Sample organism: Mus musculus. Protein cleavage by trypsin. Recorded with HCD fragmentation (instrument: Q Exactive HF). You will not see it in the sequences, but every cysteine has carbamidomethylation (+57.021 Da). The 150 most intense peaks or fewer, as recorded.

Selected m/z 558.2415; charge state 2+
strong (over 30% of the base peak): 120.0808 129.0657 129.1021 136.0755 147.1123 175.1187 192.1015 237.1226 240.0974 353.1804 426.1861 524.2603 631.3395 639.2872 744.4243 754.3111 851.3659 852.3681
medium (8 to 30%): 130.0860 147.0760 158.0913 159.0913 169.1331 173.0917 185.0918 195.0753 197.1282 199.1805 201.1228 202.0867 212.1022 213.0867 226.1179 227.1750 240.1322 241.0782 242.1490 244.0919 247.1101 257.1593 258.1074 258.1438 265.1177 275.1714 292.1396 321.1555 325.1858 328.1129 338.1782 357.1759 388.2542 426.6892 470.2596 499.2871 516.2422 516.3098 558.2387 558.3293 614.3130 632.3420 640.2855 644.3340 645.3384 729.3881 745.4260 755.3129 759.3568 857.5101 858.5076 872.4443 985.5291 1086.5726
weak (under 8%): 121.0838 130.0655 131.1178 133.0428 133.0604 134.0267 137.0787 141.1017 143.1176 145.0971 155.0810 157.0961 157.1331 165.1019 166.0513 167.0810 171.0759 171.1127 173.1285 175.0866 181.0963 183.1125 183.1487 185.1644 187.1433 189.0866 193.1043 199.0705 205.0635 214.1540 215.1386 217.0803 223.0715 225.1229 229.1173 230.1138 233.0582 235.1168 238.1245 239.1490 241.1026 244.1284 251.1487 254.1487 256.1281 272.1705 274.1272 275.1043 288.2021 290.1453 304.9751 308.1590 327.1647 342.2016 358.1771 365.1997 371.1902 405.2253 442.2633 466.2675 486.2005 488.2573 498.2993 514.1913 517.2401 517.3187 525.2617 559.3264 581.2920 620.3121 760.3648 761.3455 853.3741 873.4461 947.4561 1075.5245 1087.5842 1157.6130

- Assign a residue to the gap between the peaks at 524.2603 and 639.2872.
  The gap equals 115.0269 and corresponds to aspartate (D), which has a residue mass of 115.0269.

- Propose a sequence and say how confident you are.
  {"YTPDDWYR": "99%"}

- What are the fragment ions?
  m/z 136.0755: imm. Y
m/z 137.0787: imm. Y 13C
m/z 158.0913: y1-NH3
m/z 159.0913: imm. W
m/z 175.1187: y1
m/z 237.1226: a2
m/z 238.1245: a2 13C
m/z 247.1101: b2-H2O
m/z 265.1177: b2
m/z 321.1555: y2-NH3
m/z 328.1129: int(PDD)
m/z 338.1782: y2
m/z 426.1861: y6^2
m/z 426.6892: y6^2 13C
m/z 514.1913: int(PDDW)
m/z 524.2603: y3
m/z 525.2617: y3 13C
m/z 558.2387: precursor^2
m/z 639.2872: y4
m/z 640.2855: y4 13C
m/z 754.3111: y5
m/z 755.3129: y5 13C
m/z 851.3659: y6
m/z 852.3681: y6 13C
m/z 853.3741: y6 13C2
Probable co-eluting peptide: EQLLDQLQK/2 at m/z 557.81, with y1 147.1123, b2 258.1074, y2 275.1714, b3 371.1902, y3 388.2542, y4 516.3098, y5 631.3395, y6 744.4243, y7 857.5101